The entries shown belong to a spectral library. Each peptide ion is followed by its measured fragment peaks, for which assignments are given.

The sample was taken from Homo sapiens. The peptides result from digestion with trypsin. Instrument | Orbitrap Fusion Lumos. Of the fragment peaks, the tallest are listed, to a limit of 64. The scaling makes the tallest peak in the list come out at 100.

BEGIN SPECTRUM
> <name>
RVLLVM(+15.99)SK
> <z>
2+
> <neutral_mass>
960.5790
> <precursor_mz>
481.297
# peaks
	101.108/1 = Imm-K
	110.072/1
	129.103/15 = y1-H2O
	130.087/5 = y1-NH3
	147.114/12 = y1
	157.109/2
	169.134/1
	178.318/4
	197.129/1
	198.126/2
	199.108/2
	216.135/7 = y2-H2O
	234.146/22 = y2
	275.149/2
	299.172/1
	317.184/8 = y3-CH4SO
	362.250/2
	363.173/1 = y3-H2O
	364.731/3 = b6^2
	369.263/5 = b3
	381.182/7 = y3
	414.266/1
	416.252/3 = y4-CH4SO
	431.290/2
	435.790/2
	440.295/6
	440.788/8
	449.300/100 = p-CH4SO^2
	454.352/4
	463.782/1
	465.322/1 = b4-NH3
	472.293/8 = p-H2O^2
	472.790/8 = p-NH3^2
	474.283/1
	553.421/17 = a5
	557.344/1
	564.387/2 = b5-NH3
	565.406/1
	572.323/1
	580.433/1
	581.416/37 = b5
	593.343/1 = y5
	632.355/3
	636.457/6
	637.575/1
	647.425/1
	664.453/14 = b6-CH4SO
	682.465/3
	683.460/1
	698.441/1
	707.419/2
	723.488/3
	728.450/11 = b6
	733.480/1
	746.394/1
	751.482/7 = b7-CH4SO
	768.514/1
	769.494/4
	787.487/3 = y7-H2O
	805.482/2 = y7
	815.480/5 = b7
	833.492/3
	839.552/1
	902.177/1
END SPECTRUM
P(correct): 0.99